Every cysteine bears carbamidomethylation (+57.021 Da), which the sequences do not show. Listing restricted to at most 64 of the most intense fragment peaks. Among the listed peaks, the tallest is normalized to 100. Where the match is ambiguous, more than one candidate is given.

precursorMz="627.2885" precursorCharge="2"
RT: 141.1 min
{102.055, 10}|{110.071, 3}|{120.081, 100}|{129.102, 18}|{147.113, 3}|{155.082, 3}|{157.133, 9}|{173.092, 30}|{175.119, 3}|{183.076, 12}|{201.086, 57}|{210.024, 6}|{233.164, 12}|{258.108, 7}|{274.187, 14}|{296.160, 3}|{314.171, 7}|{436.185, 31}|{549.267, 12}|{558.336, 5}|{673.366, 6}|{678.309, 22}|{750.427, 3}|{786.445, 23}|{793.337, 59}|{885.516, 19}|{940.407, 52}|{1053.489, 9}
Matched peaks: 102.06 (a1) | 120.08 (immonium F) | 129.10 (y1-H2O) | 147.11 (y1) | 173.09 (a2) | 183.08 (b2-H2O) | 201.09 (b2) | 296.16 (b3-H2O) | 314.17 (b3) | 436.19 (y3) | 549.27 (y4) | 678.31 (y5) | 793.34 (y6) | 940.41 (y7) | 1053.49 (y8)
ID: EALFDEICEK
Reliability: confident
Alternative assignments: none
Mass error: -1.7 ppm
Matched intensity: 79%
Cleavages seen: 7 of 9
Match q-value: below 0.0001
Protein's organism: Pseudomonas putida
Precursor neutral mass: 1252.562 Da
Stretches of unproven order: E1-A2, C8-E9

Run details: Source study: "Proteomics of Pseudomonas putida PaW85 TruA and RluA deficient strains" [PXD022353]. The sample is from Pseudomonas putida KT2440. Conditions of this sample: strain: PaW85 (KT2440 isogenic); material: whole cells; genotype: wild type; medium: M9 glucose + casamino acids; time: mid-log phase. The digesting enzyme was trypsin. The mass spectrometer was LTQ Orbitrap XL.